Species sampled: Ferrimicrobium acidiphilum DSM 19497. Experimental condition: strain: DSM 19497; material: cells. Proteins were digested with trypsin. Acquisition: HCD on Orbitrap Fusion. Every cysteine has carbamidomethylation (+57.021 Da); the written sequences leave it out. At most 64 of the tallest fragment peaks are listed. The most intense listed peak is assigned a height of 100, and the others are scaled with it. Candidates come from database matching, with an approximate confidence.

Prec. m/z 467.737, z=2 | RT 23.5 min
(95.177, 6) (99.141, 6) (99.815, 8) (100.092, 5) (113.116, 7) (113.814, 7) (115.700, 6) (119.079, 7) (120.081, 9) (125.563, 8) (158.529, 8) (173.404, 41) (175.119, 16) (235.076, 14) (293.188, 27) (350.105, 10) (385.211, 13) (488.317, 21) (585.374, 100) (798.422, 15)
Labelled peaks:
y1 +R	175.119
y4 +SLI	488.317
y5 +P	585.374
y5++	293.188
b2 +M[+15.9949]S	235.076
b3 +D	350.105
y7-H2O++	385.211
Hits:
#1 M[+15.9949]SDPSLIR: very high
Chemical formula: C38H67N11O14S | Theoretical neutral mass: 933.4590 Da | Intensity explained: 60% | Backbone bonds with an ion: 4 of 7 | Protein: Pyridoxal 5'-phosphate synthase subunit PdxS (pdxS, A0A0D8FYU8) | Location: 63-70